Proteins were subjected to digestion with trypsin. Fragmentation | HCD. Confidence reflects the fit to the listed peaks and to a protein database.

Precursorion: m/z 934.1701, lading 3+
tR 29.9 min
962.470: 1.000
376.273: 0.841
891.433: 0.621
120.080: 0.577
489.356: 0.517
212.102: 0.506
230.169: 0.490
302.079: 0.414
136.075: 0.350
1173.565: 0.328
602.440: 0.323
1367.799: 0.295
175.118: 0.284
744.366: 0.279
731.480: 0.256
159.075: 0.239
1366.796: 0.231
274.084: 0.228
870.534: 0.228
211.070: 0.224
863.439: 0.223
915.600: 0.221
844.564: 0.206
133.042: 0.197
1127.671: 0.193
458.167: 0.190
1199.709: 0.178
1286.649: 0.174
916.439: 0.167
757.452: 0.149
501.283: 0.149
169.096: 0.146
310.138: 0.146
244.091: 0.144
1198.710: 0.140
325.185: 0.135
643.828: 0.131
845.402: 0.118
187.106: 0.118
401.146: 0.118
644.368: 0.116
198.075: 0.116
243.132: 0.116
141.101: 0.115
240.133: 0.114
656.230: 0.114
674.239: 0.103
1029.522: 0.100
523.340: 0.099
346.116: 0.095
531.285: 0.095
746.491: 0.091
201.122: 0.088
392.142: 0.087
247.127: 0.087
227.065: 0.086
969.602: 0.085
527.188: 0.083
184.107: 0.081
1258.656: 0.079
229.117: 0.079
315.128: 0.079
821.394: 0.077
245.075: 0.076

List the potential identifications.
(+229.16)-VGDEGGFAPNILENNEALELLK(+229.16) (confidence 99%)

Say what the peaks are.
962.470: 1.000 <b8>
376.273: 0.841 <y1>
891.433: 0.621 <b7>
120.080: 0.577 <Imm-F>
489.356: 0.517 <y2>
212.102: 0.506 <none>
230.169: 0.490 <whole tag>
302.079: 0.414 <none>
136.075: 0.350 <none>
1173.565: 0.328 <b10>
602.440: 0.323 <y3>
1367.799: 0.295 <none>
175.118: 0.284 <none>
744.366: 0.279 <b6>
731.480: 0.256 <y4>
159.075: 0.239 <none>
1366.796: 0.231 <none>
274.084: 0.228 <none>
870.534: 0.228 <none>
211.070: 0.224 <none>
863.439: 0.223 <a7>
915.600: 0.221 <y6>
844.564: 0.206 <y5>
133.042: 0.197 <none>
1127.671: 0.193 <none>
458.167: 0.190 <none>
1199.709: 0.178 <none>
1286.649: 0.174 <b11>
916.439: 0.167 <none>
757.452: 0.149 <none>
501.283: 0.149 <b3>
169.096: 0.146 <none>
310.138: 0.146 <none>
244.091: 0.144 <internal EGG>
1198.710: 0.140 <none>
325.185: 0.135 <internal PNI>
643.828: 0.131 <none>
845.402: 0.118 <none>
187.106: 0.118 <none>
401.146: 0.118 <none>
644.368: 0.116 <none>
198.075: 0.116 <none>
243.132: 0.116 <none>
141.101: 0.115 <none>
240.133: 0.114 <none>
656.230: 0.114 <none>
674.239: 0.103 <none>
1029.522: 0.100 <none>
523.340: 0.099 <none>
346.116: 0.095 <none>
531.285: 0.095 <none>
746.491: 0.091 <none>
201.122: 0.088 <none>
392.142: 0.087 <none>
247.127: 0.087 <none>
227.065: 0.086 <none>
969.602: 0.085 <none>
527.188: 0.083 <none>
184.107: 0.081 <none>
1258.656: 0.079 <a11>
229.117: 0.079 <none>
315.128: 0.079 <internal NEA>
821.394: 0.077 <none>
245.075: 0.076 <none>

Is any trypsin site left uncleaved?
Zero.

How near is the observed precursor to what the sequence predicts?
By calculation the m/z is 934.1759, which means an error of -6.3 ppm.